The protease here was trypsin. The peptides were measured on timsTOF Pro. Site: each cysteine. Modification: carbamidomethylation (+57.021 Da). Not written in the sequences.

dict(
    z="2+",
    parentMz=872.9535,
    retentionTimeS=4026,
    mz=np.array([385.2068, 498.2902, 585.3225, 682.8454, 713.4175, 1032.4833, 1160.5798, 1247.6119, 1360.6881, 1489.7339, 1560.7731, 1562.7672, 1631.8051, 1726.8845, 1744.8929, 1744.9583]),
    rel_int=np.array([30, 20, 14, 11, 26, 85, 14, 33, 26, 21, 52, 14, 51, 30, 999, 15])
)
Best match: IAAELSKPFMFEYAK
ID confidence: 99%
Formula: C83H125N17O22S; Explained intensity: 96%
Peak annotations: prec (1744.8929); y8 (1032.4833); y13 (1560.7731); y14 (1631.8051); y10 (1247.6119); b4 (385.2068); y11 (1360.6881); b7 (713.4175); y12 (1489.7339); b5 (498.2902); b6 (585.3225); y9 (1160.5798); b12++ (682.8454)